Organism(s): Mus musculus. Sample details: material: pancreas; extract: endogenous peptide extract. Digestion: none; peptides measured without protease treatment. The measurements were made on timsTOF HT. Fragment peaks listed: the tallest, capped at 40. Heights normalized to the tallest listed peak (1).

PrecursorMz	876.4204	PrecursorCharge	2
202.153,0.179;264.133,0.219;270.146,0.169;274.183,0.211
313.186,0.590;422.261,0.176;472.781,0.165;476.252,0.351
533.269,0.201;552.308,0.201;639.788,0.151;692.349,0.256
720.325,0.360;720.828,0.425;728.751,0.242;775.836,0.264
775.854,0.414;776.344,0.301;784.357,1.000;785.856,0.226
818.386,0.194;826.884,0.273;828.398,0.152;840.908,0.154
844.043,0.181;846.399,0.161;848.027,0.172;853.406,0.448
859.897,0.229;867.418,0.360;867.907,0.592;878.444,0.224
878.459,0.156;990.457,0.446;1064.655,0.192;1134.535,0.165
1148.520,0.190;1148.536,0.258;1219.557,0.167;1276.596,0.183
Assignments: y13(2+) = 784.357, precursor-NH3(2+) = 867.907, b3 = 313.186, y6 = 853.406, y7 = 990.457, y12(2+) M+1 = 720.828, y13-NH3(2+) = 775.854, y12(2+) = 720.325, precursor-H2O(2+) = 867.418, b4 = 476.252, y9 = 1148.536, y2 = 274.183, b5 = 533.269, y11 = 1276.596, y10 = 1219.557, y14(2+) = 840.908
Leading candidate: AIQYGASAHDWMFRV (near certain)
Mods: none | Chemical formula: C80H114N22O21S | Calculated monoisotopic mass: 1750.8250 Da | Precursor mass error: +0.7 ppm | Matched intensity: 56% | Cleavages seen: 9 of 14 | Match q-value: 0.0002 | Source protein: Branched-chain-amino-acid aminotransferase, mitochondrial (Bcat2, O35855) | Location: 379-393 | Taxon: Mus musculus | Precursor neutral mass: 1750.826 Da | Stretches of unproven order: S7-A8, D10-F13, R14-V15